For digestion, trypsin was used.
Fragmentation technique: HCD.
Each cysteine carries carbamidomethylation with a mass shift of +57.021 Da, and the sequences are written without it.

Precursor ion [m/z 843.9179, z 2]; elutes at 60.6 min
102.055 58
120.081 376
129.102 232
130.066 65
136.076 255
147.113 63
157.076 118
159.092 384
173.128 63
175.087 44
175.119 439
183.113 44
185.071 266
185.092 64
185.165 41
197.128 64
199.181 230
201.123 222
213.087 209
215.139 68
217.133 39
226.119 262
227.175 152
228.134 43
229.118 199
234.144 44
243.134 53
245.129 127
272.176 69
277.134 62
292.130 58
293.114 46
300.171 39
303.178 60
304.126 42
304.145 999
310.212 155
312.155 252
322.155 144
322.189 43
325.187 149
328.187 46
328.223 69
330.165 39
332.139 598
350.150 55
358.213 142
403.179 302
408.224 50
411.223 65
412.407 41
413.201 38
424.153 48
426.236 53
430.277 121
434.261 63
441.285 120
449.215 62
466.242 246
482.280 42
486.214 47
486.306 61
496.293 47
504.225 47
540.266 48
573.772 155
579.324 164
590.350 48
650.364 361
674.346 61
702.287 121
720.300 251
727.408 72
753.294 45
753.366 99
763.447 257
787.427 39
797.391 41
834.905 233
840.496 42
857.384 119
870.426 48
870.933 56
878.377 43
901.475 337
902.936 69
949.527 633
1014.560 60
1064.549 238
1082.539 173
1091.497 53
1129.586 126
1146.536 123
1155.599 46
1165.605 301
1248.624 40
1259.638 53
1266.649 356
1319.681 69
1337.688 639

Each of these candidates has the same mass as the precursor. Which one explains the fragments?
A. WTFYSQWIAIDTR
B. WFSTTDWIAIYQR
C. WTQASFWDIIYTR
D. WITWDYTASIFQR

B, which is WFSTTDWIAIYQR. Matched fragment ions of the b and y series: 1 for A, 10 for B, 2 for C and 4 for D.

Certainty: 98%
Labelled peaks: 120.081 = imm F; 136.076 = imm Y; 159.092 = imm W; 175.119 = y1; 303.178 = y2; 403.179 = b3-H2O; 449.215 = y3-NH3; 466.242 = y3; 504.225 = b4-H2O; 579.324 = y4; 650.364 = y5; 720.300 = b6-H2O; 763.447 = y6; 834.905 = precursor-H2O²⁺; 949.527 = y7; 1064.549 = y8; 1165.605 = y9; 1266.649 = y10